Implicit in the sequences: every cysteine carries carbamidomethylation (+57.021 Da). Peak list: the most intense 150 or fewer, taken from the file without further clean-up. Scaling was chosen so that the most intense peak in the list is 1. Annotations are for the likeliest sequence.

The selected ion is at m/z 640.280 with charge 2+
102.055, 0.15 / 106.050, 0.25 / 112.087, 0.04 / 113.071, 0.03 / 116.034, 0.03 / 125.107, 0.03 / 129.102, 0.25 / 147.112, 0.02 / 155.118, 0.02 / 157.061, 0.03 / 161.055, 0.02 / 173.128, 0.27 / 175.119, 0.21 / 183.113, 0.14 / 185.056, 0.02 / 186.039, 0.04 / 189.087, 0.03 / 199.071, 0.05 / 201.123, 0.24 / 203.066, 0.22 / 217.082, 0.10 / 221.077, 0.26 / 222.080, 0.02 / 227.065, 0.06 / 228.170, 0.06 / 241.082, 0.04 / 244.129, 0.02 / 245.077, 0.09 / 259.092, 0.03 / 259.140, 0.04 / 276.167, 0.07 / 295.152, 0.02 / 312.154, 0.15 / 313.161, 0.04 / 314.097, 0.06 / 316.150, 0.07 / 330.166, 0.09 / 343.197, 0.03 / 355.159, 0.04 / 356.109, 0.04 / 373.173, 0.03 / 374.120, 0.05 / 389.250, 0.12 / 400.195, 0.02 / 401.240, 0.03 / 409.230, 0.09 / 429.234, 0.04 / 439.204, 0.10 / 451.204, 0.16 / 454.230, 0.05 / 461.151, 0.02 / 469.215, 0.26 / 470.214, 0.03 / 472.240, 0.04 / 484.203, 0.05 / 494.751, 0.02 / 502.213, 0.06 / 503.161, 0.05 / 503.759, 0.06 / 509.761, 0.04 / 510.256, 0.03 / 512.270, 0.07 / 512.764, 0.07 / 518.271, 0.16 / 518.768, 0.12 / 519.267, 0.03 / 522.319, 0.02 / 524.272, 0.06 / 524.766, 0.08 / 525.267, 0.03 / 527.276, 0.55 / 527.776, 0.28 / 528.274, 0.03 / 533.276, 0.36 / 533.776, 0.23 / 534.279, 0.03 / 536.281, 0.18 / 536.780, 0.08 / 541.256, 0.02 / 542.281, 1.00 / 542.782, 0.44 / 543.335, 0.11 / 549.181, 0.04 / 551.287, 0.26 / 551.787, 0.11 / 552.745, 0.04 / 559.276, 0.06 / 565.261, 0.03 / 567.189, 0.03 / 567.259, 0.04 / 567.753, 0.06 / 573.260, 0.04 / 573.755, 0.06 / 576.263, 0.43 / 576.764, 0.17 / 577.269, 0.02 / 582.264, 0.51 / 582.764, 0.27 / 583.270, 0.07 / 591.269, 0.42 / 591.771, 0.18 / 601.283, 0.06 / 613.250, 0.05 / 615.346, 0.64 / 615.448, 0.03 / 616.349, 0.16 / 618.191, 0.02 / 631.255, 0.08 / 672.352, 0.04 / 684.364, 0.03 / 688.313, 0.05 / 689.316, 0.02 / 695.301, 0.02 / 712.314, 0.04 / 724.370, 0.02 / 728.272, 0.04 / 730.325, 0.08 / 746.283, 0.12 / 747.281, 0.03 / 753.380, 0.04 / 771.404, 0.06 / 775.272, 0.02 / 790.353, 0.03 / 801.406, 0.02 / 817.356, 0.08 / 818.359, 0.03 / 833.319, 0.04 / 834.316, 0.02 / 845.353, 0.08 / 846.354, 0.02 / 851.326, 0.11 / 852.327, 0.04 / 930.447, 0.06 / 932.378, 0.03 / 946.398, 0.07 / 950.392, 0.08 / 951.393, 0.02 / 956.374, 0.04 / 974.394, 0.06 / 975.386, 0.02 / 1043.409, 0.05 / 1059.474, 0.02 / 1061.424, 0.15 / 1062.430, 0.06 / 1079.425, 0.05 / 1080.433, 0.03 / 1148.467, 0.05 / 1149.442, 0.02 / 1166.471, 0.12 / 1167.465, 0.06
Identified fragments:
ion	m/z
y1	106.050
y2	221.077
y7	851.326
y8	950.392
y9	1079.425
y10	1166.471
b2	201.123
b3	330.166
b4	429.234
b6	672.352
b7	801.406
b8	930.447
b9	1059.474
y2-18	203.066
y4-18	461.151
y7-18	833.319
y8-18	932.378
y9-18	1061.424
y10-18	1148.467
y10-17	1149.442
b2-18	183.113
b3-18	312.154
a2	173.128
a4	401.240
internal SEV	316.150
internal VKD	343.197
internal KDE-18	355.159
internal DEE-18	356.109
internal KDE	373.173
internal DEE	374.120
internal EVKD	472.240
internal KDEE	502.213
internal DEEE	503.161
immonium E	102.055
y2 isotope	222.080
b3-18 isotope	313.161
y7-18 isotope	834.316
y7 isotope	852.327
y8 isotope	951.393
y9-18 isotope	1062.430
y9 isotope	1080.433
y10 isotope	1167.465
Top candidate: ISEVKDEEEDS 0.99
Mods: none
Molecular formula: C51H82N12O26
Calculated monoisotopic mass: 1278.5463 Da
Explained intensity: 23%
Observed mass: 1278.545 Da

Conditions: Species sampled: Homo sapiens. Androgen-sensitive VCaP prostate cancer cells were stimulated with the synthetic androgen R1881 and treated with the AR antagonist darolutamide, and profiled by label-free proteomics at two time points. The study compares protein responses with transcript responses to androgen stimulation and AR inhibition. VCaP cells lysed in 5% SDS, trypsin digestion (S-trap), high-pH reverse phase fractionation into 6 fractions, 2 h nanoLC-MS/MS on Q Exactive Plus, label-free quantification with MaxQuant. The sample: strain: VCaP; material: prostate cancer cell line. Digestion: trypsin. Instrument used: Q Exactive Plus. Fragmentation used: HCD.